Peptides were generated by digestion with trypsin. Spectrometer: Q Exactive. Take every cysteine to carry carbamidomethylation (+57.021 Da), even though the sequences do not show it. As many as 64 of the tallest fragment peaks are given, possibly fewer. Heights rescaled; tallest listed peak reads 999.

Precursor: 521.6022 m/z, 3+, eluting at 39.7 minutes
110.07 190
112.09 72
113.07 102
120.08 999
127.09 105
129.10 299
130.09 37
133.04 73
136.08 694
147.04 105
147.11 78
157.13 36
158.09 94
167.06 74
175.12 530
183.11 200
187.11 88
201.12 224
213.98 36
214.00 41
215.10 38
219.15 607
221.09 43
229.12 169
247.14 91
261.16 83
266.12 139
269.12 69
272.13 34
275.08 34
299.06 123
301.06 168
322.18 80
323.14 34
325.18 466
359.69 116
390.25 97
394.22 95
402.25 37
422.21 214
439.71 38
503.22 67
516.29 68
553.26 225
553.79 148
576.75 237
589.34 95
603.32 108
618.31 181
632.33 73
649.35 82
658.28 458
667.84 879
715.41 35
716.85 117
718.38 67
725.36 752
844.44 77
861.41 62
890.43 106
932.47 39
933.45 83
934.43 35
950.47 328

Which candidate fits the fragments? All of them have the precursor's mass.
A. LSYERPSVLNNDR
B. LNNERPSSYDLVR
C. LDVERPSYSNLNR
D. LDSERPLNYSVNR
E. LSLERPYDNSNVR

(C)
Totals of matched b and y ions: 4 for A, 2 for B, 10 for C, 4 for D and 3 for E.

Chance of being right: 99%
Ions assigned: 175.12 is y(1), 402.25 is y(3), 516.29 is y(4), 603.32 is y(5), 950.47 is y(8), 553.79 is y(9)^2, 618.31 is y(10)^2, 667.84 is y(11)^2, 725.36 is y(12)^2, 229.12 is b(2), 158.09 is y(1)-NH3, 272.13 is y(2)-NH3, 932.47 is y(8)-H2O, 716.85 is y(12)-NH3^2, 201.12 is a(2), 187.11 is int(DV-CO), 215.10 is int(DV), 112.09 is Imm-R-NH3, 136.08 is Imm-Y